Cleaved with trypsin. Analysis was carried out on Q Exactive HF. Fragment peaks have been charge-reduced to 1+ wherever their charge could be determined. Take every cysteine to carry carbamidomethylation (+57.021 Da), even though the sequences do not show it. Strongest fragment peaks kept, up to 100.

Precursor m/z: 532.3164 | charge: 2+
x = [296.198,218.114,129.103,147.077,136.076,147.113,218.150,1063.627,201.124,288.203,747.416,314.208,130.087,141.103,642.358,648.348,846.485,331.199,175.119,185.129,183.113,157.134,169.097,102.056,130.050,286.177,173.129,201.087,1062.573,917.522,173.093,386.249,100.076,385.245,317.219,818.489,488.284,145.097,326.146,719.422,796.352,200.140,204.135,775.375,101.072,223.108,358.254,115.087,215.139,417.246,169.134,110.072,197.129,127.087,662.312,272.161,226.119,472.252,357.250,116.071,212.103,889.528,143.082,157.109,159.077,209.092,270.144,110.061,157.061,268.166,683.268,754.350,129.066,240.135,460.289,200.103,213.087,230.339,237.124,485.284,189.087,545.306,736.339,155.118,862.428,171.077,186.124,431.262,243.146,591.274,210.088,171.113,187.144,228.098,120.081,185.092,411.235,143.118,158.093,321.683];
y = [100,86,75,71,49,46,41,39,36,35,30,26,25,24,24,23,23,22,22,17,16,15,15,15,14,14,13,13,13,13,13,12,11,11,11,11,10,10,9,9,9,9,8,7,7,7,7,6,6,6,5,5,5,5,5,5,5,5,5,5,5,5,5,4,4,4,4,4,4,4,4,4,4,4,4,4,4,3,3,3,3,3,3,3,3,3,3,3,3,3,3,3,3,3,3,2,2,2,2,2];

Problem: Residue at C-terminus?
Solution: K (lysine).

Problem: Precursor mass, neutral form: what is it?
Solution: 1062.618 Da [(m/z − 1.00728) × 2].

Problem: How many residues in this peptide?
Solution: It contains 9 residues.

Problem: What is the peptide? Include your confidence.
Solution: RQVTYVVAK
Chance of being right: 98%
Lower-ranked matches: none

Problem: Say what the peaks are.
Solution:
ion	m/z
immonium Q	101.072
y1-H2O	129.103
y1-NH3	130.087
immonium Y	136.076
y1	147.113
y2-H2O	200.140
y2-NH3	201.124
y2	218.150
b4^2	243.146
y3	317.219
b4	485.284
b5	648.348
a6	719.422
b6	747.416
a7	818.489
b7	846.485
a8	889.528
b8	917.522
precursor	1063.627

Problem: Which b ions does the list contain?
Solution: b4, b5, b6, b7 and b8.

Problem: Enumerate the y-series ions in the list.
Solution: y1, y2 and y3.

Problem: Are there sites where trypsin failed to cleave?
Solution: Missed cleavage count: 1; located after R1.